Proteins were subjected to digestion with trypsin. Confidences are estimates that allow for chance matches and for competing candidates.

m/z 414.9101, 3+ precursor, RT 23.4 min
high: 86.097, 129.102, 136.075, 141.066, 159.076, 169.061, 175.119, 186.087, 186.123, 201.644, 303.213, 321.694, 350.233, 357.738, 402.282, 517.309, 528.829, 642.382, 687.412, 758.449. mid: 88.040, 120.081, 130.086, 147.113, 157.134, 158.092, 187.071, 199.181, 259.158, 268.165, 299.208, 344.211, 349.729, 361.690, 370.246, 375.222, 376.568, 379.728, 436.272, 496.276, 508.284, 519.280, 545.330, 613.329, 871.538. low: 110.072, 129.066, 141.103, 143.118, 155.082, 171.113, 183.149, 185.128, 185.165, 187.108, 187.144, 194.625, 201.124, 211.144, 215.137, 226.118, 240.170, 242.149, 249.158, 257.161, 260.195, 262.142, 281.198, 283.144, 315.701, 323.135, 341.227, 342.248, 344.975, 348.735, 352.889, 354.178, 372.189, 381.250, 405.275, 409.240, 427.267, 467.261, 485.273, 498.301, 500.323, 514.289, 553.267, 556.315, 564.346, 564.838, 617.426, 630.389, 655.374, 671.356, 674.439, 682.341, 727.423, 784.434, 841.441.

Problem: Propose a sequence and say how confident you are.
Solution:
#1 DAGKIAGLDVKR, probability 0.99

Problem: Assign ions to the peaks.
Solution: 86.097 (imm. L/I), 159.076 (a2), 201.644 (y3 2+), 517.309 (y4), 186.123 (int(GK)), 528.829 (y10 2+), 169.061 (b2-H2O), 758.449 (y7), 175.119 (y1), 303.213 (y2), 687.412 (y6), 402.282 (y3), 187.071 (b2), 436.272 (y8 2+), 379.728 (y7 2+), 613.329 (b7), 344.211 (y6 2+), 376.568 (y11 3+), 871.538 (y8), 259.158 (y4 2+), 88.040 (a1), 158.092 (y1-NH3), 157.134 (int(IA-CO)), 299.208 (int(GKI)), 370.246 (int(AGKI)), 315.701 (y5 2+), 171.113 (int(GL)), 485.273 (b5), 352.889 (y10 3+), 143.118 (int(GL-CO)), 185.128 (int(IA)), 409.240 (parent-NH3 3+), 242.149 (int(IAG)), 841.441 (b9), 630.389 (y5), 467.261 (b5-H2O), 427.267 (y8-H2O 2+), 556.315 (b6), 564.346 (y11 2+), 372.189 (b4), 500.323 (y9 2+), 257.161 (int(AGK)), 129.066 (int(AG)), 354.178 (b4-H2O)